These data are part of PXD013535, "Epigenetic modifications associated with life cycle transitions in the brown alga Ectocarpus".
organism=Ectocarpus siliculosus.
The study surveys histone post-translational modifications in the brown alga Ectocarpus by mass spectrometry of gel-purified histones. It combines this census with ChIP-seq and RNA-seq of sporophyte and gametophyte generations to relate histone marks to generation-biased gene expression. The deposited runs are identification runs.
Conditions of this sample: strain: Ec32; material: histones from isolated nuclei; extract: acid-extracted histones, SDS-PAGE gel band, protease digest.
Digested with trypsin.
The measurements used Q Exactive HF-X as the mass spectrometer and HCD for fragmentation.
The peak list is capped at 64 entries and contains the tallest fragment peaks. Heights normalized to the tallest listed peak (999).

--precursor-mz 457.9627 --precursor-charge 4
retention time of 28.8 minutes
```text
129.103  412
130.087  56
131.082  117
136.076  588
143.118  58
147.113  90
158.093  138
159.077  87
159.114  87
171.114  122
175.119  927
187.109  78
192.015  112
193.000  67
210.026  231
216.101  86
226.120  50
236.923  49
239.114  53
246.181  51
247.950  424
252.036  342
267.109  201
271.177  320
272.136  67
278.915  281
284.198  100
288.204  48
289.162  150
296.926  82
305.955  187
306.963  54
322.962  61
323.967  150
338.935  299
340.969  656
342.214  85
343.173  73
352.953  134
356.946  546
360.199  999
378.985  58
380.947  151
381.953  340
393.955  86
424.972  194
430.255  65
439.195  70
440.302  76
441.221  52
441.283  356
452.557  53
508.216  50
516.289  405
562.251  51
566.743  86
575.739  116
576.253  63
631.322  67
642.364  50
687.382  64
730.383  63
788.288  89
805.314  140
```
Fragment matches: 175.12 (y1), 289.16 (y2), 360.20 (y3), 516.29 (y5), 267.11 (b2), 439.20 (b4), 788.29 (b7), 158.09 (y1-NH3), 272.14 (y2-NH3), 343.17 (y3-NH3), 508.22 (b5-H2O), 566.74 (b10-H2O++), 239.11 (a2), 136.08 (immonium Y)
Candidate peptides:
- HETASM[Oxidation]DKFSYGVANR - 99%
Mass error: +0.4 ppm; Intensity explained: 34%; Cleavages seen: 7 of 15; Observed mass: 1827.822 Da; Order not shown by the fragments: H1-E2, T3-A4, S5-D7, K8-Y11, G12-V13